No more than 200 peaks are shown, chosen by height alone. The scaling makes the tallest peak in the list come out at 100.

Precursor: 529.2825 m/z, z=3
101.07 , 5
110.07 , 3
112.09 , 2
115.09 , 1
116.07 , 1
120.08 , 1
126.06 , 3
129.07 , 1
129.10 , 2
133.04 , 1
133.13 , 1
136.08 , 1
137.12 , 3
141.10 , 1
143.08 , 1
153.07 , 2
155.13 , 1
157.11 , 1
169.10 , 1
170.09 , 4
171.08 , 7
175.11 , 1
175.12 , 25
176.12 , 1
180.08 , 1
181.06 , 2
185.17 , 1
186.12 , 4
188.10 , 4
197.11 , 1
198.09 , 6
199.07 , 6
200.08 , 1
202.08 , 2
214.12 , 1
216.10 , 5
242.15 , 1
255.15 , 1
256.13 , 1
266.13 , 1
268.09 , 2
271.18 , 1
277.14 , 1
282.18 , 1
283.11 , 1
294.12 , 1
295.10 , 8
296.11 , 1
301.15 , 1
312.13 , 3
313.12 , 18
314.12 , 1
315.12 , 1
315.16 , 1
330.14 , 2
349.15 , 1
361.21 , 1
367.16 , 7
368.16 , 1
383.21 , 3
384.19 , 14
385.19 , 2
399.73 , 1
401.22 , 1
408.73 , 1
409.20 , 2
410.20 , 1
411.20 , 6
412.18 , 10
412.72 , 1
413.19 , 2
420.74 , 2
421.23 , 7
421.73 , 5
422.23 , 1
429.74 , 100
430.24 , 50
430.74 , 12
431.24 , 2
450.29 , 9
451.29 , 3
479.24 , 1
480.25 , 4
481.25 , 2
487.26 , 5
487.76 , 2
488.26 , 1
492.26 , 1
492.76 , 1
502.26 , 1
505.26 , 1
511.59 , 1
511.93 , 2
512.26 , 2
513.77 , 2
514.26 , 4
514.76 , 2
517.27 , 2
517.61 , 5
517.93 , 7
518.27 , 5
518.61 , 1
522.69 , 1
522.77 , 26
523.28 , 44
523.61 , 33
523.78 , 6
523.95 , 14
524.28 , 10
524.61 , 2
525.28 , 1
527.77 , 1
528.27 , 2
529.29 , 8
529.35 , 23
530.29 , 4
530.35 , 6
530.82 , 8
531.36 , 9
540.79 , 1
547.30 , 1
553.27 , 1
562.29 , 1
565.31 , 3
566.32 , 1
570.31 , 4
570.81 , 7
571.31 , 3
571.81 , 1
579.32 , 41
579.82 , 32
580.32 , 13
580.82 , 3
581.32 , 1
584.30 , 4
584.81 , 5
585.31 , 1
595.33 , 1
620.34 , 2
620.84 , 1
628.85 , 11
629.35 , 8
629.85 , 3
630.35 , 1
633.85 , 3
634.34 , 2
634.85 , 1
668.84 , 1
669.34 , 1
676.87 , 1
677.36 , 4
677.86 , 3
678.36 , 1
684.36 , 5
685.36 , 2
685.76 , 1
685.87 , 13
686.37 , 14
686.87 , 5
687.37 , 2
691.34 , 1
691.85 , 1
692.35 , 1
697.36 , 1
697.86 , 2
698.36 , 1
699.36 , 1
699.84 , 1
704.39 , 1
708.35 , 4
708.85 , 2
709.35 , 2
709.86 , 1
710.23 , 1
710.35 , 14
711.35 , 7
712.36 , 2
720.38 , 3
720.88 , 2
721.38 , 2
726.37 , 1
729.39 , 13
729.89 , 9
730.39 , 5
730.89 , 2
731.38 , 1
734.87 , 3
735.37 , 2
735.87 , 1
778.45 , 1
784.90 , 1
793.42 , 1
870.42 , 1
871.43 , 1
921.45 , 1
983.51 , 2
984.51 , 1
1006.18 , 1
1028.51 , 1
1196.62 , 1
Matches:
#1 QSNVIADHRDFKR (0.99)
Modifications: none | Precursor error: +8.6 ppm | Intensity explained: 73% | Cleavages seen: 11 of 12 | From protein: YLP motif-containing protein 1 (YLPM1, P49750) | Position in protein: 1699-1711 | Protein's organism: Homo sapiens | Residues the ladder does not order: F11-K12
Fragment matches:
429.74	y6++
430.24	y6++ 13C
523.28	prec-H2O+++
579.32	y9++
523.61	prec-H2O+++ 13C
579.82	y9++ 13C
522.77	y8++
175.12	y1+
313.12	b3-NH3+
710.35	b7-H2O+
686.37	y11++ 13C
523.95	prec-H2O+++ 13C2
685.87	y11++
729.39	y12++
580.32	y9++ 13C2
430.74	y6++ 13C2
628.85	y10++
412.18	b4-NH3+
524.28	prec-H2O+++ 13C3
729.89	y12++ 13C
450.29	y3+
629.35	y10++ 13C
421.23	y6-NH3++
711.35	b7-H2O+ 13C
570.81	y9-NH3++
411.20	b4-H2O+
199.07	b2-NH3+
198.09	b2-H2O+
216.10	b2+
686.87	y11++ 13C2
101.07	a1+
487.26	y7++
730.39	y12++ 13C2
421.73	y6-NH3++ 13C
188.10	a2+
186.12	internal NV-CO
514.26	y8-NH3++
570.31	y9-H2O++
677.36	y11-NH3++
312.13	b3-H2O+
110.07	imm. H
565.31	y4+
580.82	y9++ 13C3
720.38	y12-H2O++
677.86	y11-NH3++ 13C
571.31	y9-NH3++ 13C
451.29	y3+ 13C
629.85	y10++ 13C2
487.76	y7++ 13C
409.20	internal DHR
431.24	y6++ 13C3
202.08	internal SN
687.37	y11++ 13C3
514.76	y8-NH3++ 13C
513.77	y8-H2O++
620.34	y10-NH3++
420.74	y6-H2O++
413.19	b4-NH3+ 13C
330.14	b3+
112.09	imm. R-NH3
720.88	y12-H2O++ 13C
730.89	y12++ 13C3
488.26	y7++ 13C2
678.36	y11-NH3++ 13C2
176.12	y1+ 13C
314.12	b3-NH3+ 13C
214.12	internal NV
676.87	y11-H2O++
630.35	y10++ 13C3
566.32	y4+ 13C
571.81	y9-NH3++ 13C2
422.23	y6-NH3++ 13C2
793.42	prec++
620.84	y10-NH3++ 13C
410.20	internal DHR 13C
704.39	y5-NH3+
361.21	y5++
502.26	b9-H2O++
120.08	imm. F
157.11	y1-H2O+
697.36	b12-H2O++
200.08	b2-NH3+ 13C
547.30	y4-H2O+
301.15	internal SNV

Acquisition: Organism: Homo sapiens. Experimental condition: extract: whole proteome; method: triplex SILAC (light/medium/heavy), basic reversed-phase fractionation, Q Exactive; silac mix: light DMSO, medium lenalidomide 1 uM, heavy lenalidomide 10 uM; fraction: 18. Enzyme used for proteolysis: trypsin. Fragmentation by HCD.